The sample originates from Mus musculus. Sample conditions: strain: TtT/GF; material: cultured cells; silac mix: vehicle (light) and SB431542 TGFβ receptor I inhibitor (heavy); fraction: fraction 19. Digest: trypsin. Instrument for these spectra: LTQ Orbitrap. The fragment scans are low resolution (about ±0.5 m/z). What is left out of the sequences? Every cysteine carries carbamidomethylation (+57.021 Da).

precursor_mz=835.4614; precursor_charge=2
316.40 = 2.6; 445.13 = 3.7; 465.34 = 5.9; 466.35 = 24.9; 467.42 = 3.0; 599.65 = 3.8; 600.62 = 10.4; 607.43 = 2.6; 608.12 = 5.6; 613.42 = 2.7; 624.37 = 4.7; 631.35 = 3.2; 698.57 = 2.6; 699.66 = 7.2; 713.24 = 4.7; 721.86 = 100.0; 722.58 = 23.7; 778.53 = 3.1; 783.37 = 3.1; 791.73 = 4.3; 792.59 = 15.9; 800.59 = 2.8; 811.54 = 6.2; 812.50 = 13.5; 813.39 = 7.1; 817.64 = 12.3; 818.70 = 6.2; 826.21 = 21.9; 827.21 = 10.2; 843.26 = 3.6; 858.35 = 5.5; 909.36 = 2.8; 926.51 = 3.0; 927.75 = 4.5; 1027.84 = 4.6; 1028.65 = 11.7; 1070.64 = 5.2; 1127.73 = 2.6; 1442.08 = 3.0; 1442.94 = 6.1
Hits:
#1 NLPMSVTDIVK(+6.02)PGMR(+6.02), 99%
Chemical formula: C59[13C]12H124N20O21S2
Precursor mass error: -0.7 ppm
Matched intensity: 64%
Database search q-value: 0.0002
Protein: DnaJ homolog subfamily B member 4 (Dnajb4, Q9D832)
Protein positions: 276-290
Order taken from the database: P3-M4, P12-R15
Matched peaks:
m/z 466.35: y4
m/z 467.42: y4 13C
m/z 600.62: y5
m/z 608.12: y11++
m/z 624.37: b6-H2O
m/z 699.66: y6
m/z 721.86: y13++
m/z 778.53: y14++
m/z 812.50: y7
m/z 813.39: y7 13C
m/z 826.21: p-H2O++
m/z 858.35: b8
m/z 927.75: y8
m/z 1028.65: y9
m/z 1070.64: b10
m/z 1127.73: y10
m/z 1442.94: y13